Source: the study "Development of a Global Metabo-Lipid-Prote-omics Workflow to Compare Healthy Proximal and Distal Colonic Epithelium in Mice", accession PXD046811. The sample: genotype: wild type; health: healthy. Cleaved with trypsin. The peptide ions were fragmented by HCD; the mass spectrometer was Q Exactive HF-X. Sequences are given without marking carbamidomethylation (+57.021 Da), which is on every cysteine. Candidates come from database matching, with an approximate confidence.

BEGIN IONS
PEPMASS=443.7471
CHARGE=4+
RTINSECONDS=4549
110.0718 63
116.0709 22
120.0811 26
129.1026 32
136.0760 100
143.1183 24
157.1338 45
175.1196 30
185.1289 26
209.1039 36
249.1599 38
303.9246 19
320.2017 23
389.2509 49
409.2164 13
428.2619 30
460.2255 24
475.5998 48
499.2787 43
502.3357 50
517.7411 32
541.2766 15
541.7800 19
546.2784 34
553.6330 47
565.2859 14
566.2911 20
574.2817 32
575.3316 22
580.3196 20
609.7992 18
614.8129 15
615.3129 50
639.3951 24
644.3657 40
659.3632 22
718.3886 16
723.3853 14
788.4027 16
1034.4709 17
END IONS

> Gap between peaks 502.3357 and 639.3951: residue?
Gap 137.0594: histidine (H), residue mass 137.0589.

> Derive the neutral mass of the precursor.
With 1.00728 as the proton mass, (m/z − 1.00728) × 4 = 1770.959 Da.

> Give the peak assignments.
175.1196 → y1+
389.2509 → y3+
502.3357 → y4+
639.3951 → y5+
320.2017 → y5++
580.3196 → y9++
644.3657 → y10++
475.5998 → y11+++
499.2787 → y12+++
553.6330 → y13+++
249.1599 → a2+
209.1039 → AH internal
110.0718 → imm H
120.0811 → imm F
136.0760 → imm Y

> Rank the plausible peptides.
LYAHKLEFMHILTR (99%)
Looks chimeric with: LALDMEIHAYR/3 at m/z 444.57, with b2+ 185.1289, y4+ 546.2784, y5+ 659.3632, y6+ 788.4027, y8+ 1034.4709